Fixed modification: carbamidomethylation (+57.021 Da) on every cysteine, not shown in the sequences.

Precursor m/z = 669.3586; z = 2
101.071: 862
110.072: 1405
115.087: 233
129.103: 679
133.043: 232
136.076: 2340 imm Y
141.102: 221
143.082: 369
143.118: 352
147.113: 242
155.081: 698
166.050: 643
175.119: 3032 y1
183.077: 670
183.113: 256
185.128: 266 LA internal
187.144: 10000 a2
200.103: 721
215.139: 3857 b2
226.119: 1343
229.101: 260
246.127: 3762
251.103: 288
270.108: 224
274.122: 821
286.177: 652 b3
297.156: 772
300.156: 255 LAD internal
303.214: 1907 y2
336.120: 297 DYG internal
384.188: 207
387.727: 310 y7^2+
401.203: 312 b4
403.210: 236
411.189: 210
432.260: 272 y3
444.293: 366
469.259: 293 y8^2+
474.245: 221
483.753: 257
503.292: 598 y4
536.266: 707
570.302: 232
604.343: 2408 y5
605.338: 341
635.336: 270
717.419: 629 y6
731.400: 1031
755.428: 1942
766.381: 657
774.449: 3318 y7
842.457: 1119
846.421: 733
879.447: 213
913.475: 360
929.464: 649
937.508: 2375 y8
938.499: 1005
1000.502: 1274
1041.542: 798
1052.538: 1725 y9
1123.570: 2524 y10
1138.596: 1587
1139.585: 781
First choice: TLADYGITAEKR
Assignment confidence: 0.99
PTMs: none | Elemental formula: C58H96N16O20 | Calculated monoisotopic mass: 1336.6987 Da | Explained intensity: 55% | Backbone bonds with an ion: 10 of 11 | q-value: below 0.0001 | Source protein: Probable electron transfer flavoprotein subunit beta (NCU07733, Q7S8Q8) | Location: 211-222

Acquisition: The sample originates from Neurospora crassa. The study asks how Neurospora crassa changes protein phosphorylation in the first minutes after sensing plant cell wall-related sugars. Sucrose-grown wild-type mycelium was starved briefly, then shifted for 2 min to D-galacturonic acid plus L-rhamnose, D-glucose, D-xylose, cellobiose or glucomannodextrins, or kept for 1 h without carbon, with 4 biological replicates. Global proteome and IMAC-enriched phosphoproteome were measured label-free. Experimental condition: strain: FGSC 2489; genotype: wild type; medium: Vogel's salts, pre-grown on 2% sucrose; treatment: D-galacturonic acid + L-rhamnose; dose: 1 mM each; time: 2 minute. The protease used was trypsin. Data were collected on Q Exactive.